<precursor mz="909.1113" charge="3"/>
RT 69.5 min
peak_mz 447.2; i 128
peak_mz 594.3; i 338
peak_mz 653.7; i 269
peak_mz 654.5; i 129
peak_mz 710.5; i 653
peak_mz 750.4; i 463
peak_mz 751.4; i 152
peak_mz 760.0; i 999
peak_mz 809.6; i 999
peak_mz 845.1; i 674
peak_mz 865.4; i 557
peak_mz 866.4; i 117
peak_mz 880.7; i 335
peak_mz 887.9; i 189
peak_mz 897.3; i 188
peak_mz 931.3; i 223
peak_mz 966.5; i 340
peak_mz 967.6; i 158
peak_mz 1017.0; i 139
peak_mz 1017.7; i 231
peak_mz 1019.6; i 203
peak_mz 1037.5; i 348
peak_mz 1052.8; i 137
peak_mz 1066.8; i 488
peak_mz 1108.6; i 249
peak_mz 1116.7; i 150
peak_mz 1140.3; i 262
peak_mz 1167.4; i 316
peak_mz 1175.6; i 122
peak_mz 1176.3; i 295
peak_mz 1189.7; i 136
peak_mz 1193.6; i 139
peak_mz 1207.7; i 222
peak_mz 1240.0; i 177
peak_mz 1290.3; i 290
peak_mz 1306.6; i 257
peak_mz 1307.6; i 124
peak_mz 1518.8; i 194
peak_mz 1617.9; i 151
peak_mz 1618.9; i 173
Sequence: not identified
Measured neutral mass: 2724.312 Da

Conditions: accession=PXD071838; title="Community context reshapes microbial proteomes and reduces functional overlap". Protease for the digest: trypsin. Fragmentation technique: CID. Fragment m/z values are accurate only to about 0.5.